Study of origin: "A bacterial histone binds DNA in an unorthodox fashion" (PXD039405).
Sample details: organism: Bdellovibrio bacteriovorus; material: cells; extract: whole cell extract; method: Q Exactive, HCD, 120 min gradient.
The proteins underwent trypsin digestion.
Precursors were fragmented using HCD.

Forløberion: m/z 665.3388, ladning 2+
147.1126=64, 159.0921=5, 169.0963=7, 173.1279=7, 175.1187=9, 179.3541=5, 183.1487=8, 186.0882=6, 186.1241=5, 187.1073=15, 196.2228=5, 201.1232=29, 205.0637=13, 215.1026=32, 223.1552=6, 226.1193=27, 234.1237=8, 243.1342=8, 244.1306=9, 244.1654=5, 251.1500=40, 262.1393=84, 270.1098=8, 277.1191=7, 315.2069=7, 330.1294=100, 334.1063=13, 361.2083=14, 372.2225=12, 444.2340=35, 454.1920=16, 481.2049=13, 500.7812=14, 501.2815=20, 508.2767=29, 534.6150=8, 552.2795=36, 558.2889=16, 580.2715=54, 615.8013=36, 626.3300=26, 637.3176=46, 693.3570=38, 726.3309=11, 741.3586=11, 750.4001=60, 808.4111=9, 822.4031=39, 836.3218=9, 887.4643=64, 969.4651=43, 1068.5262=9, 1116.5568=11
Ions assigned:
147.1126	y1
262.1393	y2
361.2083	y3
508.2767	y4
637.3176	y5
750.4001	y6
887.4643	y7
444.2340	y7^2
500.7812	y8^2
558.2889	y9^2
615.8013	y10^2
215.1026	b2
330.1294	b3
580.2715	b5
693.3570	b6
822.4031	b7
969.4651	b8
1068.5262	b9
244.1306	y2-18
187.1073	a2
552.2795	a5
223.1552	internal LH-28
243.1342	internal IE
251.1500	internal LH
277.1191	internal EF
481.2049	internal DDLH
Putative peptide: VDDLHIEFVDK - confident
PTMs: none; Precursor error: +1.4 ppm; Share of listed intensity explained: 75%; Bonds covered: 10 of 10; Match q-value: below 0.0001; Source protein: Isoleucine--tRNA ligase (ileS, Q6MKX0); Location: 498-508; Order not shown by the fragments: none